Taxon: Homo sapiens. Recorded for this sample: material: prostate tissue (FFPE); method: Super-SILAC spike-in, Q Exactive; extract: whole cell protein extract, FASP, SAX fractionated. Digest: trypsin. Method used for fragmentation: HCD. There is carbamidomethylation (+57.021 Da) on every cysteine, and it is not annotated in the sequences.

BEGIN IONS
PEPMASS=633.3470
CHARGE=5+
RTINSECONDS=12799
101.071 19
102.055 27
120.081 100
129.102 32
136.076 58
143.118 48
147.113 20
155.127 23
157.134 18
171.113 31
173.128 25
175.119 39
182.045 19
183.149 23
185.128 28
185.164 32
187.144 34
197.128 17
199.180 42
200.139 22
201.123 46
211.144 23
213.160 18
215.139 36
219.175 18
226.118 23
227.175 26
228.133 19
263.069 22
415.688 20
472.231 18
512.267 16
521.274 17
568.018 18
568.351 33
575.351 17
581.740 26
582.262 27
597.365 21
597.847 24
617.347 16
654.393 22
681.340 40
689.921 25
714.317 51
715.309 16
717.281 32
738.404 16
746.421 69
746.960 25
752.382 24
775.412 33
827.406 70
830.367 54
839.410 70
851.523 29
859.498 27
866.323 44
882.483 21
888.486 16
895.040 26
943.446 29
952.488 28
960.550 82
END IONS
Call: DPSGHDQEPQAVLSPLIAIALKISQIHER (strong, 90%)
Calculated mass: 3161.6833 Da; Explained intensity: 20%; Species: Homo sapiens; Order not shown by the fragments: D1-E8, P9-A11, V12-L13, P15-A18, A20-K22, I23-E28
Fragment ions:
mz,ion
175.119,y1
882.483,y7
597.847,y10 2+
654.393,y11 2+
851.523,y15 2+
568.018,y15 3+
895.040,y16 2+
866.323,b8
581.740,b11 2+
827.406,b16-H2O 2+
101.071,Q immonium
102.055,E immonium
568.351,y15 3+ 13C